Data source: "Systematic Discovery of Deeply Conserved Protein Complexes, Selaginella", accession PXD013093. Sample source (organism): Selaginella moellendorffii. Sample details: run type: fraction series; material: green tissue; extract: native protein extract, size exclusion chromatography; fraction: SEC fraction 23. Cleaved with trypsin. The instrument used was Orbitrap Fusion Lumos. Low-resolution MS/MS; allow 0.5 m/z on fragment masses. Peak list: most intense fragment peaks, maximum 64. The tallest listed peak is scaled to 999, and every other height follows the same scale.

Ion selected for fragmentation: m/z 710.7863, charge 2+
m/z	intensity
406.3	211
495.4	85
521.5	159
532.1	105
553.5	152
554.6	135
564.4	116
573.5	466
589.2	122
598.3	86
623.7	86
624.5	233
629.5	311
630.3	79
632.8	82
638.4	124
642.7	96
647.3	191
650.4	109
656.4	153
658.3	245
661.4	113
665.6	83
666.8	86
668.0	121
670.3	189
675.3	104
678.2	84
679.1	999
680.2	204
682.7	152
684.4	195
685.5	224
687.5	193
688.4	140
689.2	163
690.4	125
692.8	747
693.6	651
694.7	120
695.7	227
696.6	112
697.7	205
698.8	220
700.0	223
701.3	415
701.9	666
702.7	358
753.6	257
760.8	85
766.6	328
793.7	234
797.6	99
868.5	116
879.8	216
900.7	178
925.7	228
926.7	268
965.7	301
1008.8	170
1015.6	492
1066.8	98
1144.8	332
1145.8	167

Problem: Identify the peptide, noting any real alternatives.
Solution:
1. M(+15.99)EEDM(+15.99)EAFTSAK: 0.99

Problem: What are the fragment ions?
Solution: b3 = 406.3, y5 = 553.5, y6 = 624.5, parent-H2O²⁺ = 701.9, y7 = 753.6, b7 = 868.5, y9 = 1015.6, y10 = 1144.8, y10 isotope = 1145.8